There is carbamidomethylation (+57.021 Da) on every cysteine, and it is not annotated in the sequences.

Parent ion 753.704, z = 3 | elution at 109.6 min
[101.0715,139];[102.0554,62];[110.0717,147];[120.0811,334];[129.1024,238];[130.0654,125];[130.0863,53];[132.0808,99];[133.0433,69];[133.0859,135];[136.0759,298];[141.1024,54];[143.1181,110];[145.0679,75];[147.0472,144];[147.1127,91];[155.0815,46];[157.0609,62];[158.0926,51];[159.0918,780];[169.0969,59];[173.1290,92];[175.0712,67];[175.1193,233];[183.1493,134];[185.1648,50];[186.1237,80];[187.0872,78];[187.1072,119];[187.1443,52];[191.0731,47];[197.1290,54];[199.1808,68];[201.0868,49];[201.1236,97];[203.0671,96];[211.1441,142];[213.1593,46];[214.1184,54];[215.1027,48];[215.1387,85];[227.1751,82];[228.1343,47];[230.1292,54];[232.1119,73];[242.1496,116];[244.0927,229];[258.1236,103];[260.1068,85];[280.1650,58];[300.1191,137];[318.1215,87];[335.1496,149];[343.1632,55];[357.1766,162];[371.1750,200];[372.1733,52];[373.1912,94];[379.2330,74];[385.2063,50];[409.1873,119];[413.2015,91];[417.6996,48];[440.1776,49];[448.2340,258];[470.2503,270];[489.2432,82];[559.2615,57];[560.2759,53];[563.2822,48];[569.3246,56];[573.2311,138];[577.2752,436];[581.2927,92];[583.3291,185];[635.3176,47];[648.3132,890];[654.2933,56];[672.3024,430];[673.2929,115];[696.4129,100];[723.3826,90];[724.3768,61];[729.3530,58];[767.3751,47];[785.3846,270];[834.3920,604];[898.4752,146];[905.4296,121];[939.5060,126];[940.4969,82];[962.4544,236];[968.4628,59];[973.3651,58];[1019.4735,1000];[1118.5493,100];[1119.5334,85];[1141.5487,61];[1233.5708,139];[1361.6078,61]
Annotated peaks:
* 1019.47 = y9
* 648.31 = y5
* 159.09 = imm W
* 834.39 = y6
* 577.28 = y4
* 672.30 = b6
* 785.38 = b7
* 448.23 = y3
* 962.45 = y8
* 175.12 = y1
* 244.09 = int(QD)
* 371.18 = int(PLC)
* 583.33 = int(PLCVL)
* 357.18 = int(LQD)
* 335.15 = y2
* 898.48 = b8
* 211.14 = int(PL)
* 101.07 = imm Q
* 1233.57 = y11
* 573.23 = b5
* 300.12 = b3
* 183.15 = int(PL-CO)
* 905.43 = y7
* 187.11 = int(DV-CO)
* 409.19 = y6-NH3++
* 242.15 = int(LQ)
* 258.12 = int(AW)
* 696.41 = int(PLCVLL)
* 1118.55 = y10
* 203.07 = b2
* 373.19 = int(LCV)
* 413.20 = b4
* 318.12 = y2-NH3
* 260.11 = int(CV)
* 227.18 = int(LL)
* 232.11 = int(CV-CO)
* 133.04 = imm C(cam)
* 199.18 = int(LL-CO)
* 175.07 = a2
* 102.06 = imm E
* 1141.55 = b10
* 729.35 = y13-NH3++
* 559.26 = y4-H2O
* 654.29 = b6-H2O
* 343.16 = int(QDV)
* 214.12 = int(VGG)
* 230.13 = int(AW-CO)
* 158.09 = y1-NH3
* 385.21 = a4
* 185.16 = int(VL-CO)
* 201.09 = int(AE)
* 215.10 = int(DV)
* 417.70 = y6++
* 767.38 = b7-H2O
* 213.16 = int(VL)
Candidates:
- SDPLCVLLQDVGGAWAELCR (99%)
Theoretical neutral mass: 2258.0824 Da; Share of listed intensity explained: 69%; Bonds covered: 18 of 19; Protein: Copine-1 (Cpne1, Q8C166); Residues: 26-45; Observed mass: 2258.090 Da; Order not fixed by the main ion series: S1-D2

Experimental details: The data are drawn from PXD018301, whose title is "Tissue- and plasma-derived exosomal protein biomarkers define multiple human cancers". Species listed for the study: Homo sapiens and Mus musculus. The study profiles the proteome of exosomes and exomeres from cancer cell lines, tissue explants, plasma and other bodily fluids to find pan-exosome markers and cancer-specific exosomal protein biomarkers. Conditions of this sample: strain: 4T1 (breast cancer cell line); material: exosomes from cell culture supernatant; extract: sequential ultracentrifugation, tryptic digest. Proteins were proteolysed with trypsin. Fragmentation was carried out by HCD.